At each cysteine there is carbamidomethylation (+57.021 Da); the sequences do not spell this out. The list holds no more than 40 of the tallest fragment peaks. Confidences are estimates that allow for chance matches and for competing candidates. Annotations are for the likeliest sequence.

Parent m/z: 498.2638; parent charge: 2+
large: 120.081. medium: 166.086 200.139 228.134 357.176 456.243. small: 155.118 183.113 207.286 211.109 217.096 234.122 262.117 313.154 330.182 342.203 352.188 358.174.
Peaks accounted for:
166.086	y(1)
313.154	y(2)
228.134	b(2)
357.176	b(3)
456.243	b(4)
211.109	b(2)-NH3
200.139	a(2)
234.122	internal NF-CO
262.117	internal NF
342.203	internal LEV
120.081	F immonium
Likeliest peptide: NLEVLNFF - 99%
Mods: none | Monoisotopic mass: 994.5124 Da | Share of listed intensity explained: 90% | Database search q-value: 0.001 | Organism: Homo sapiens | Neutral mass: 994.513 Da | Termini: one end was not made by the enzyme | Residues the ladder does not order: N1-L2, L5-N6

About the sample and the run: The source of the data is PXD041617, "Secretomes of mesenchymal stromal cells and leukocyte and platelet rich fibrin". The sample under study is from Homo sapiens. Conditions of this sample: material: L-PRF conditioned medium; extract: conditioned medium, 3 kDa ultrafiltration. Digestion protease: trypsin. Which instrument and fragmentation? LTQ Orbitrap Elite and HCD.